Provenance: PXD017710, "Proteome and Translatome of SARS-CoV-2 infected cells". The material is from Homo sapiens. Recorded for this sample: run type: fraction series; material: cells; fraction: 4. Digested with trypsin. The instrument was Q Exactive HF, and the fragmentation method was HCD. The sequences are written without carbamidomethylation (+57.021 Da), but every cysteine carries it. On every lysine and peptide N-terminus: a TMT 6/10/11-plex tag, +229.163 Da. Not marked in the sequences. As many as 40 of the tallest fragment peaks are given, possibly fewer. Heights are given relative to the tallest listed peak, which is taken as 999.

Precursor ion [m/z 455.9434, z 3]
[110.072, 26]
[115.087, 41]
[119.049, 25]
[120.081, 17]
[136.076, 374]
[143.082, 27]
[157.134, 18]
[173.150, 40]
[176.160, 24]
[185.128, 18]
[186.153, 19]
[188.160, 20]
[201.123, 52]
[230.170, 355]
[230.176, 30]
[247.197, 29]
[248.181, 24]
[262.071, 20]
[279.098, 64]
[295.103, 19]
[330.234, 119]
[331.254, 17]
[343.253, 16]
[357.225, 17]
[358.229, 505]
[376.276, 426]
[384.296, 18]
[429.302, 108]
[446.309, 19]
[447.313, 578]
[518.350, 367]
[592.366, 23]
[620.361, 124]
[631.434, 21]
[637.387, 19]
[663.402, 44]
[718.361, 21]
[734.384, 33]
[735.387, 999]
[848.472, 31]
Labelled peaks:
m/z 115.09: internal AA-CO
m/z 136.08: Imm-Y
m/z 143.08: internal AA
m/z 157.13: internal IA-CO
m/z 185.13: internal IA
m/z 230.17: cleaved tag
m/z 279.10: internal YD
m/z 330.23: a(1)
m/z 358.23: b(1)
m/z 376.28: y(1)
m/z 429.30: a(2)
m/z 447.31: y(2)
m/z 518.35: y(3)
m/z 592.37: a(3)
m/z 620.36: b(3)
m/z 631.43: y(4)
m/z 718.36: b(4)-NH3
m/z 735.39: b(4)
m/z 848.47: b(5)
Putative IDs:
* QVYDIAAK: very high, 99%
Modifications: only the fixed ones
Theoretical neutral mass: 1364.8069 Da
Precursor error: +1.0 ppm
Intensity explained: 89%
Backbone bonds with an ion: 6 of 7
From protein: Alkyldihydroxyacetonephosphate synthase, peroxisomal (AGPS, O00116)
Protein positions: 483-490
Species: Homo sapiens
Neutral mass: 1364.808 Da
Stretches of unproven order: V2-Y3